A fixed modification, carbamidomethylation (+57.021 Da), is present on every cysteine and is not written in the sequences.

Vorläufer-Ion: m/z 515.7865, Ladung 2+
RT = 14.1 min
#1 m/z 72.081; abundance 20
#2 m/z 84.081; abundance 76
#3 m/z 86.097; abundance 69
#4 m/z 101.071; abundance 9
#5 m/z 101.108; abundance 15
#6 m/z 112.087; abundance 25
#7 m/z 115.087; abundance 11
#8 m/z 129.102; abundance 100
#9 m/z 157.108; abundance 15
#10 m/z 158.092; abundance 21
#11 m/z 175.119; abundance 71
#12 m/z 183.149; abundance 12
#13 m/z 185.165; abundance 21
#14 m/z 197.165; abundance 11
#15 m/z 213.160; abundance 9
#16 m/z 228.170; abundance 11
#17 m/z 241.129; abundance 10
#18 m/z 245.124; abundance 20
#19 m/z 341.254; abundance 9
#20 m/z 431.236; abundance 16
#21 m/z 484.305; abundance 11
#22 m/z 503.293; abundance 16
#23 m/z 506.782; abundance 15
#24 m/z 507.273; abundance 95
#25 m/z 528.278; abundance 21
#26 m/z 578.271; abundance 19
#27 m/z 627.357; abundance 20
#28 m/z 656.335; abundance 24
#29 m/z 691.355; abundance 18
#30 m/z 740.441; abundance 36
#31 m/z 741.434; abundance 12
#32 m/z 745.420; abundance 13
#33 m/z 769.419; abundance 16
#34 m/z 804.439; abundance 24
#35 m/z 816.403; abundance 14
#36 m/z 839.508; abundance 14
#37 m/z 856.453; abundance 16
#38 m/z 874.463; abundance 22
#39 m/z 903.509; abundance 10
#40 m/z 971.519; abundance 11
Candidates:
  RELEQLSR [0.99]
Modifications: none; Formula: C42H75N15O15; Monoisotopic mass: 1029.5567 Da; Share of listed intensity explained: 48%; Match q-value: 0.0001; Protein match: Glutamate dehydrogenase (COPRO5265_0158, B5Y6Y1); Location: 120-127; Protein's organism: Coprothermobacter proteolyticus
Marked peaks:
86.097 immonium L/I
101.071 immonium Q
112.087 immonium R-NH3
157.108 y1-H2O
158.092 y1-NH3
175.119 y1
245.124 y2-NH3
503.293 y4
506.782 parent-H2O 2+
507.273 parent-NH3 2+
528.278 b4
656.335 b5
745.420 y6
769.419 b6
856.453 b7
874.463 y7

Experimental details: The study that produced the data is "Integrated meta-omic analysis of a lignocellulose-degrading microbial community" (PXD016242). Cleaved with trypsin. Peptides were fragmented with HCD and the spectra were recorded on Q Exactive.